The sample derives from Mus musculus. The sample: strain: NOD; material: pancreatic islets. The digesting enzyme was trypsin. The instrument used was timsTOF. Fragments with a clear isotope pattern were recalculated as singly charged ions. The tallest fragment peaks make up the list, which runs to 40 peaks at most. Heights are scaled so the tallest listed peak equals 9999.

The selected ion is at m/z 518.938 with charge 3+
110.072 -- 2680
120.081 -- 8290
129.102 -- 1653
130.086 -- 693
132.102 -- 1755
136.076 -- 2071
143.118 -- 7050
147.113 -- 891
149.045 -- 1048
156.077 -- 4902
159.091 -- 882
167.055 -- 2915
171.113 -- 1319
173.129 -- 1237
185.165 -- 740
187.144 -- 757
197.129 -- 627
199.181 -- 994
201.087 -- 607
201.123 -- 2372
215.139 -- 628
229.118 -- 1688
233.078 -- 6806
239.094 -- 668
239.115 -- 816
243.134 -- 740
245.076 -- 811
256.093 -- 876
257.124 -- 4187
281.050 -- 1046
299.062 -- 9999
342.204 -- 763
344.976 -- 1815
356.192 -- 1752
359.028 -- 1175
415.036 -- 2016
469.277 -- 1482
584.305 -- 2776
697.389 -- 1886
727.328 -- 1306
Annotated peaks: 110.072 H immonium | 143.118 a2 | 156.077 y1 | 171.113 b2 | 239.115 y2-18 | 257.124 y2 | 342.204 internal IID | 356.192 y3 | 469.277 y4 | 584.305 y5 | 697.389 y6 | 727.328 b8-18
Interpretation: GIGTDEATIIDIVTH
Match confidence: near certain
Runners-up: none close
Elemental formula: C67H111N17O25
Monoisotopic mass: 1553.7937 Da
Cleavages seen: 7 of 14
Order not shown by the fragments: G1-I2, G3-I9